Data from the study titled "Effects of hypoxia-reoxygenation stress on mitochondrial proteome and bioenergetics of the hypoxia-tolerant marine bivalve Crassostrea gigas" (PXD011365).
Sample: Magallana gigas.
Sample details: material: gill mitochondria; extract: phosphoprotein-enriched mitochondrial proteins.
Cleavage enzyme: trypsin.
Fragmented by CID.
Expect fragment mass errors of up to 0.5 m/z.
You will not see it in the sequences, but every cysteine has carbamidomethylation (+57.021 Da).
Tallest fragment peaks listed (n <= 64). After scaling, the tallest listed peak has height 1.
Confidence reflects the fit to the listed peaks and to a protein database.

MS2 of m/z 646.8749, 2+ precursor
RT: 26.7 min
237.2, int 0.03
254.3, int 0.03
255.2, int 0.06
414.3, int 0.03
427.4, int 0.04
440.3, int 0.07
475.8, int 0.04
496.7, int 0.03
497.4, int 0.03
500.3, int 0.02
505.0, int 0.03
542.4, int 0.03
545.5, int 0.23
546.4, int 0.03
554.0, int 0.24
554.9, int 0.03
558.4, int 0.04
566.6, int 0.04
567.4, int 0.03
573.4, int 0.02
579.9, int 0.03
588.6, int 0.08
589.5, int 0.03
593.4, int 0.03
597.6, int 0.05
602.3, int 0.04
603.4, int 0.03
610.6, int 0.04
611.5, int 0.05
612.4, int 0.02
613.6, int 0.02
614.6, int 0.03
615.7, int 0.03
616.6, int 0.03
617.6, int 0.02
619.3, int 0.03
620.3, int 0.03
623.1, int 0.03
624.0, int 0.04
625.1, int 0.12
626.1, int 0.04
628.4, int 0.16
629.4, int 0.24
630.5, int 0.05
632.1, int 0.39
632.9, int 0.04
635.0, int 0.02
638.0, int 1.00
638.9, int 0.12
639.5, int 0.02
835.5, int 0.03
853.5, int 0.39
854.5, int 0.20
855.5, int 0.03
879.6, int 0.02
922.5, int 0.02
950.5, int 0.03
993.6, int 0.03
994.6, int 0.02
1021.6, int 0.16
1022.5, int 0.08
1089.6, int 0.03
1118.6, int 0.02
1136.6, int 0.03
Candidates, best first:
1) VSPRPTLQAAPR - 0.99
Modified residues: none
Calculated monoisotopic mass: 1291.7361 Da
Precursor mass error: -0.6 ppm
Bonds covered: 7 of 11
Neutral mass: 1291.735 Da
Residues the ladder does not order: V1-S2, P3-R4, P5-L7
Fragment ions:
237.2, int 0.03 <?>
254.3, int 0.03 <?>
255.2, int 0.06 <y2-NH3>
414.3, int 0.03 <y4>
427.4, int 0.04 <?>
440.3, int 0.07 <b4>
475.8, int 0.04 <?>
496.7, int 0.03 <?>
497.4, int 0.03 <?>
500.3, int 0.02 <?>
505.0, int 0.03 <?>
542.4, int 0.03 <y5>
545.5, int 0.23 <?>
546.4, int 0.03 <?>
554.0, int 0.24 <y10++>
554.9, int 0.03 <?>
558.4, int 0.04 <?>
566.6, int 0.04 <?>
567.4, int 0.03 <?>
573.4, int 0.02 <?>
579.9, int 0.03 <?>
588.6, int 0.08 <y11-H2O++>
589.5, int 0.03 <?>
593.4, int 0.03 <?>
597.6, int 0.05 <?>
602.3, int 0.04 <?>
603.4, int 0.03 <?>
610.6, int 0.04 <?>
611.5, int 0.05 <?>
612.4, int 0.02 <?>
613.6, int 0.02 <?>
614.6, int 0.03 <?>
615.7, int 0.03 <?>
616.6, int 0.03 <?>
617.6, int 0.02 <?>
619.3, int 0.03 <?>
620.3, int 0.03 <?>
623.1, int 0.03 <?>
624.0, int 0.04 <?>
625.1, int 0.12 <?>
626.1, int 0.04 <?>
628.4, int 0.16 <?>
629.4, int 0.24 <?>
630.5, int 0.05 <?>
632.1, int 0.39 <?>
632.9, int 0.04 <?>
635.0, int 0.02 <?>
638.0, int 1.00 <prec-H2O++>
638.9, int 0.12 <?>
639.5, int 0.02 <?>
835.5, int 0.03 <y8-H2O>
853.5, int 0.39 <y8>
854.5, int 0.20 <y8 13C>
855.5, int 0.03 <?>
879.6, int 0.02 <b8>
922.5, int 0.02 <?>
950.5, int 0.03 <b9>
993.6, int 0.03 <?>
994.6, int 0.02 <?>
1021.6, int 0.16 <b10>
1022.5, int 0.08 <b10 13C>
1089.6, int 0.03 <y10-NH3>
1118.6, int 0.02 <b11>
1136.6, int 0.03 <?>